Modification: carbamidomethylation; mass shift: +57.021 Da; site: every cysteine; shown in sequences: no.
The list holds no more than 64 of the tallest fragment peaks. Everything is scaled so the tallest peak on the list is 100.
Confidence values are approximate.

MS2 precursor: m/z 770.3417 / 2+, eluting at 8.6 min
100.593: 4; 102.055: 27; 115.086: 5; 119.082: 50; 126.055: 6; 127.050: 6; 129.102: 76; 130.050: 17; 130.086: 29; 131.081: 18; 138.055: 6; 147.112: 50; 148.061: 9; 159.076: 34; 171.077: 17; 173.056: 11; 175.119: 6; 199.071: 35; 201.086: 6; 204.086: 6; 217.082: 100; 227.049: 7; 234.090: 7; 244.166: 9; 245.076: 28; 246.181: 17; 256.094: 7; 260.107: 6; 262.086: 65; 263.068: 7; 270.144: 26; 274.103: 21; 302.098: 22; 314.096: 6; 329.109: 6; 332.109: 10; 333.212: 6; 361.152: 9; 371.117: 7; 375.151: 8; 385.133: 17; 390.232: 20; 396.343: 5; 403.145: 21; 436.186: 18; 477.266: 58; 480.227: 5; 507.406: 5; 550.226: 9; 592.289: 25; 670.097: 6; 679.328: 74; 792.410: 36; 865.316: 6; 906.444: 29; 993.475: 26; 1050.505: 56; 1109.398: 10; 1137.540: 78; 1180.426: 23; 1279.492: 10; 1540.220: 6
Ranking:
1. TGN(+0.98)ESGSNLSDSGSVK, 99%
PTMs: deamidation on N3; Elemental formula: C59H98N18O30; Precursor error: -0.5 ppm; Matched intensity: 71%; Bonds covered: 14 of 15; Protein's organism: Homo sapiens; Observed mass: 1538.669 Da; Order not shown by the fragments: T1-G2
Peak annotations:
int. ES: 217.08
y12: 1137.54
y1-H2O: 129.10
y7: 679.33
y5: 477.27
y11: 1050.51
y1: 147.11
y8: 792.41
int. ES-H2O: 199.07
b2: 159.08
y1-NH3: 130.09
y9: 906.44
int. N(+0.98)E: 245.08
Imm-E: 102.06
y10: 993.48
y6: 592.29
int. GN(+0.98)E: 302.10
b4: 403.15
b3: 274.10
y4: 390.23
a2: 131.08
y2: 246.18
b4-H2O: 385.13
int. GN(+0.98): 173.06
int. N(+0.98)ES: 332.11
a4: 375.15
b3-H2O: 256.09
int. N(+0.98)ES-H2O: 314.10
y3: 333.21

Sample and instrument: The material is from Homo sapiens. For digestion, trypsin was used. Fragmented using HCD.